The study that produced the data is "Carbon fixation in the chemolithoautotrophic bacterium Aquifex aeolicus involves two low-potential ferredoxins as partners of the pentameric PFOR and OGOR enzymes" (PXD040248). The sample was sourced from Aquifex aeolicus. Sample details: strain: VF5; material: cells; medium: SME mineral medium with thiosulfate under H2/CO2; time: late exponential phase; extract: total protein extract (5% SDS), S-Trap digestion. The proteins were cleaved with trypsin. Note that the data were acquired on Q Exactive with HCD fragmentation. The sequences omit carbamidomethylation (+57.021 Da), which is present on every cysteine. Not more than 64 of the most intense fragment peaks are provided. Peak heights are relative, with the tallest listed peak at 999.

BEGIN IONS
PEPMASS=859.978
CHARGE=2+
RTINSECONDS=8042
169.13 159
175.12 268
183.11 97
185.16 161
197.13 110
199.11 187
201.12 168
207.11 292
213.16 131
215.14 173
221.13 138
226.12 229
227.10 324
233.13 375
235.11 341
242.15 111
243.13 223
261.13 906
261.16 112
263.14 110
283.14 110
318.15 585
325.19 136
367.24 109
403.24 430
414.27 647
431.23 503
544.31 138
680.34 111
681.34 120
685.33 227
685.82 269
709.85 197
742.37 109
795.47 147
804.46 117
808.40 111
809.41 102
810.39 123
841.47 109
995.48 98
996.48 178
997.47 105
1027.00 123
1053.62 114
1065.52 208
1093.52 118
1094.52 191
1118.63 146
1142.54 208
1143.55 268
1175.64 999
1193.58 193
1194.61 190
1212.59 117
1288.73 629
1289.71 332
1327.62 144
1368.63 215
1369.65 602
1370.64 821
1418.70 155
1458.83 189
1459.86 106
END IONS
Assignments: b2-64 = 197.13; a2 = 233.13; b2 = 261.13; b3 = 318.15; int NLP = 325.19; b4-64 = 367.24; a4 = 403.24; y4 = 414.27; b4 = 431.23; b5 = 544.31; y7 = 804.46; y11 = 1118.63; y12 = 1175.64; y13 = 1288.73; y15 = 1458.83
Assignment: M[+15.9949]LGIIGGSGLYNLPGIK
Probability: 90%
Competing matches: none close
Mods: oxidation on M1
Molecular formula: C78H131N19O22S
Theoretical neutral mass: 1717.9437 Da
Explained intensity: 39%
Bond coverage: 7 of 16
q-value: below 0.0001
Taxon: Aquifex aeolicus
Observed mass: 1717.941 Da
Order not shown by the fragments: M1-L2, G7-L10, Y11-L13, P14-K17